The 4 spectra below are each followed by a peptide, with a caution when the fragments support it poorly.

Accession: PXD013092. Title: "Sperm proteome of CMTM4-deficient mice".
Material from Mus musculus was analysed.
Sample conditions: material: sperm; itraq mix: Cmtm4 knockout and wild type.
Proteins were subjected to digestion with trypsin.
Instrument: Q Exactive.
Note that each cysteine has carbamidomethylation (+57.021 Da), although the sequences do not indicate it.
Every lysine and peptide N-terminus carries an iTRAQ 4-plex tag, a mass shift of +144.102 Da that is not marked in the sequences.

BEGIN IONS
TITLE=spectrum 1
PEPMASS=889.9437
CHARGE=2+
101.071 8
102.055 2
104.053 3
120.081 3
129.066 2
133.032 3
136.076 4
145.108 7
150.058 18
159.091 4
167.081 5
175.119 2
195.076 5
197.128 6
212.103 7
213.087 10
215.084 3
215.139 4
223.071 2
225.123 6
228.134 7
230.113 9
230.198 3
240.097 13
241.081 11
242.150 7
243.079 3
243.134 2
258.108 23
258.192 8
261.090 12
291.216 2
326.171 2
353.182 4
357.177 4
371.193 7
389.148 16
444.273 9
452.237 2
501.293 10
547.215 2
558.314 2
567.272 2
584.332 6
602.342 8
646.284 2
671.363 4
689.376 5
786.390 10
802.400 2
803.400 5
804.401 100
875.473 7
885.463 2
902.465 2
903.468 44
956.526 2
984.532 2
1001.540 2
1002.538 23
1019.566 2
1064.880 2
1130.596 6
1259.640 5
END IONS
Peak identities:
m/z 101.071: Q immonium
m/z 102.055: E immonium
m/z 104.053: M immonium
m/z 145.108: intact tag
m/z 150.058: y1
m/z 159.091: W immonium
m/z 215.139: internal EI-CO
m/z 225.123: internal EI-H2O
m/z 228.134: internal VQ
m/z 230.113: internal QE-CO
m/z 230.198: a1
m/z 240.097: internal QE-H2O
m/z 242.150: internal IQ
m/z 243.134: internal EI
m/z 258.108: internal QE
m/z 258.192: b1
m/z 261.090: y2-H2O
m/z 353.182: internal QEI-H2O
m/z 357.177: internal VQE
m/z 371.193: internal QEI
m/z 389.148: y3-H2O
m/z 444.273: b2
m/z 501.293: b3
m/z 584.332: b4-H2O
m/z 602.342: b4
m/z 671.363: b5-H2O
m/z 689.376: b5
m/z 786.390: b6-H2O
m/z 804.401: b6
m/z 875.473: a7
m/z 885.463: b7-H2O
m/z 903.468: b7
m/z 984.532: b8-H2O
m/z 1002.538: b8
m/z 1130.596: b9
m/z 1259.640: b10
Call: LWGTSDVVQEIQEM (very strong)
Mods: only the fixed ones
Molecular formula: C75[13C]3H123N18[15N]O26S
Bonds covered: 11 of 13
Protein match: Solute carrier family 2, facilitated glucose transporter member 3 (Slc2a3, P32037)
Organism: Mus musculus
Measured neutral mass: 1777.873 Da
Peptide ends: one end was not made by the enzyme

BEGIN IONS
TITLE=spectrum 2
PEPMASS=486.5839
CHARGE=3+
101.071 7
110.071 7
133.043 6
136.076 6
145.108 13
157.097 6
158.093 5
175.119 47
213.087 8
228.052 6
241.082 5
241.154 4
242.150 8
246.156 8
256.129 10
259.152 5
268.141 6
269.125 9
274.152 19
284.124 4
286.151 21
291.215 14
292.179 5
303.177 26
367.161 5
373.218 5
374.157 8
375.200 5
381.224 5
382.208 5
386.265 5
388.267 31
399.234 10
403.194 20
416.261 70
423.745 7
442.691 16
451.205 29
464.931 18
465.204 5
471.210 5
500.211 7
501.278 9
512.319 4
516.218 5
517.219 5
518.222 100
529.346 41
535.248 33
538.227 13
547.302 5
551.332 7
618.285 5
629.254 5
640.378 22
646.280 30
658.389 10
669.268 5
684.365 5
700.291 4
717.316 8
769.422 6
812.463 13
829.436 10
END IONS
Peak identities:
m/z 101.071: Q immonium
m/z 145.108: intact tag
m/z 158.093: y1-NH3
m/z 175.119: y1
m/z 213.087: internal T[Dehydrated]E
m/z 242.150: internal LQ
m/z 246.156: a1
m/z 274.152: b1
m/z 284.124: internal AT[Dehydrated]E
m/z 286.151: y2-NH3
m/z 303.177: y2
m/z 375.200: a2
m/z 399.234: y3-NH3
m/z 403.194: b2
m/z 416.261: y3
m/z 500.211: b3-H2O
m/z 512.319: y4-NH3
m/z 518.222: b3
m/z 529.346: y4
m/z 618.285: a4
m/z 629.254: b4-NH3
m/z 640.378: y5-H2O
m/z 646.280: b4
m/z 658.389: y5
m/z 700.291: b5-NH3
m/z 717.316: b5
m/z 812.463: y7
Call: EEDQAT[Dehydrated]EILQR (moderate) or EEDQATE[Dehydrated]ILQR (very weak)
The peaks do not settle the modification site.
Protein match: Solute carrier family 2, facilitated glucose transporter member 3 (Slc2a3, P32037)
Organism: Mus musculus
Measured neutral mass: 1456.730 Da

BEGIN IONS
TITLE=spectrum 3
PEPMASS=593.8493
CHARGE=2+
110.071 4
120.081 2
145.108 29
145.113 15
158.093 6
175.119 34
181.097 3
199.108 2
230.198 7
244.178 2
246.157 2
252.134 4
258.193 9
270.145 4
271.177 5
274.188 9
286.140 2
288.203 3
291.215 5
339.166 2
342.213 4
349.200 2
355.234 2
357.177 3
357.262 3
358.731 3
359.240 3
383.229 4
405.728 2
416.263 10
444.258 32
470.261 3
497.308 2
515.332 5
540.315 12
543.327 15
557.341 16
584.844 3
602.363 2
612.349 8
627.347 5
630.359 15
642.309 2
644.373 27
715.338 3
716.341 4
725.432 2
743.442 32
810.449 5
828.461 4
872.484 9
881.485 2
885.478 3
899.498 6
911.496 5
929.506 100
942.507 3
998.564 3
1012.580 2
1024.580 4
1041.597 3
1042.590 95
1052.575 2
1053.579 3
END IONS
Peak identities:
m/z 145.108: intact tag
m/z 158.093: y1-NH3
m/z 175.119: y1
m/z 181.097: internal PT-H2O
m/z 199.108: internal PT
m/z 230.198: a1
m/z 252.134: internal PTA-H2O
m/z 258.193: b1
m/z 270.145: internal PTA
m/z 271.177: y2-NH3
m/z 286.140: internal GEV
m/z 288.203: y2
m/z 342.213: y3-NH3
m/z 357.177: internal SPTA
m/z 359.240: y3
m/z 383.229: internal PTAL
m/z 416.263: a3
m/z 444.258: b3
m/z 515.332: a4
m/z 540.315: y5-NH3
m/z 543.327: b4
m/z 557.341: y5
m/z 584.844: p-H2O++
m/z 602.363: a5
m/z 612.349: b5-H2O
m/z 627.347: y6-NH3
m/z 630.359: b5
m/z 644.373: y6
m/z 725.432: y7-H2O
m/z 743.442: y7
m/z 810.449: b7-H2O
m/z 828.461: b7
m/z 872.484: y8
m/z 881.485: b8-H2O
m/z 899.498: b8
m/z 911.496: y9-H2O
m/z 929.506: y9
m/z 1012.580: b9
Call: IGEVSPTALR (very strong)
Mods: only the fixed ones
Molecular formula: C49[13C]3H91N14[15N]O16
Bonds covered: 8 of 9
Protein match: Solute carrier family 2, facilitated glucose transporter member 3 (Slc2a3, P32037)
Organism: Mus musculus
Measured neutral mass: 1185.684 Da
Peptide ends: one end was not made by the enzyme

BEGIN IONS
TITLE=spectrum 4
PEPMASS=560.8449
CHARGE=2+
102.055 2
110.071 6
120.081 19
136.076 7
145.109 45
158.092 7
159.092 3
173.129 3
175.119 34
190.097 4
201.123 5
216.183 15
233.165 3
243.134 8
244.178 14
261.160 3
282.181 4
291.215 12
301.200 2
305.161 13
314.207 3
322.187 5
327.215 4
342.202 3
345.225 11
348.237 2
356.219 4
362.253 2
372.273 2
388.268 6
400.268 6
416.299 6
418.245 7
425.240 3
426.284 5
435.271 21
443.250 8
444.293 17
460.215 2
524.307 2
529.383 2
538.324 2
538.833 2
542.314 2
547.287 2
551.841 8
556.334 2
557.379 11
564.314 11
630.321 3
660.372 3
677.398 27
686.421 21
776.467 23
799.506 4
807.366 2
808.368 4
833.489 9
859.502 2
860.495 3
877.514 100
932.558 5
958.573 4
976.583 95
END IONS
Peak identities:
m/z 102.055: E immonium
m/z 120.081: F immonium
m/z 145.109: intact tag
m/z 158.092: y1-NH3
m/z 173.129: internal TV-CO
m/z 175.119: y1
m/z 201.123: internal TV
m/z 216.183: a1
m/z 233.165: internal LF-CO
m/z 243.134: internal LE
m/z 244.178: b1
m/z 261.160: internal LF
m/z 305.161: y2-NH3
m/z 314.207: internal TVL
m/z 322.187: y2
m/z 327.215: b2-H2O
m/z 342.202: internal VLE
m/z 345.225: b2
m/z 356.219: internal LEL
m/z 416.299: a3
m/z 418.245: y3-NH3
m/z 426.284: b3-H2O
m/z 435.271: y3
m/z 443.250: internal TVLE
m/z 444.293: b3
m/z 529.383: a4
m/z 547.287: y4-NH3
m/z 551.841: p-H2O++
m/z 557.379: b4
m/z 564.314: y4
m/z 660.372: y5-NH3
m/z 677.398: y5
m/z 686.421: b5
m/z 776.467: y6
m/z 799.506: b6
m/z 859.502: y7-H2O
m/z 860.495: y7-NH3
m/z 877.514: y7
Call: VTVLELFR (very strong)
Mods: only the fixed ones
Molecular formula: C50[13C]3H89N12[15N]O13
Bonds covered: 7 of 7
Protein match: Solute carrier family 2, facilitated glucose transporter member 3 (Slc2a3, P32037)
Organism: Mus musculus
Measured neutral mass: 1119.675 Da
Peptide ends: one end was not made by the enzyme